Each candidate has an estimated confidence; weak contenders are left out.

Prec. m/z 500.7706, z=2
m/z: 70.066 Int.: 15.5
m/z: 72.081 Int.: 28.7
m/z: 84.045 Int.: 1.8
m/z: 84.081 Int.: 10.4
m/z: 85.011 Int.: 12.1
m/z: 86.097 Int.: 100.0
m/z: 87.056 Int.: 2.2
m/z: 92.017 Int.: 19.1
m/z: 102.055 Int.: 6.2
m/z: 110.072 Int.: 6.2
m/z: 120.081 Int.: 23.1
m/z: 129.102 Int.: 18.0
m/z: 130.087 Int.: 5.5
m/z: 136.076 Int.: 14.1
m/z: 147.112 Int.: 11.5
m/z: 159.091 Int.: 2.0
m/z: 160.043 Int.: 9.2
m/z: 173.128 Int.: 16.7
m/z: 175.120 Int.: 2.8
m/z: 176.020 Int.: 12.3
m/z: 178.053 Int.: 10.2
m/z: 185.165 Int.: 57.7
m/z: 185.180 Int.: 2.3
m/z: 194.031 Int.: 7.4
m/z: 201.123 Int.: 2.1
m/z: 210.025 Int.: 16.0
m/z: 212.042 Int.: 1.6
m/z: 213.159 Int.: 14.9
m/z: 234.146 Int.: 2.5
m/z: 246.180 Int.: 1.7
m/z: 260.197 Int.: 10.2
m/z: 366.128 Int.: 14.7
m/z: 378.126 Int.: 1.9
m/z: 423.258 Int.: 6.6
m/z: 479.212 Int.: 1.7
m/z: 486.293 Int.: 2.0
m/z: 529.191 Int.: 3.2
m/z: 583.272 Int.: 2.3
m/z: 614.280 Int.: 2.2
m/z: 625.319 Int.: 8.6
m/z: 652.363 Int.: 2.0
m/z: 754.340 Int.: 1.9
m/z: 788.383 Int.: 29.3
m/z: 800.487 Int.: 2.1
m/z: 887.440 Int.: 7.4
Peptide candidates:
1) IVYSDYLK: very high, 99%
Theoretical neutral mass: 999.5277 Da; Cleavages seen: 6 of 7; Observed mass: 999.527 Da; Residues the ladder does not order: S4-D5
What each peak is:
immonium V 72.081
immonium K-NH3 84.081
immonium L/I 86.097
y1-H2O+ 129.102
y1-NH3+ 130.087
immonium Y 136.076
y1+ 147.112
a2+ 185.165
b2+ 213.159
y2+ 260.197
internal-YSD 366.128
y3+ 423.258
internal-SDYL 479.212
internal-YSDY 529.191
y5+ 625.319
y6+ 788.383
y7+ 887.440

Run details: Material from Arabidopsis thaliana was analysed. Recorded for this sample: strain: Col-0; material: flower buds. The protein sample was treated with trypsin for digestion. Acquired on Q Exactive.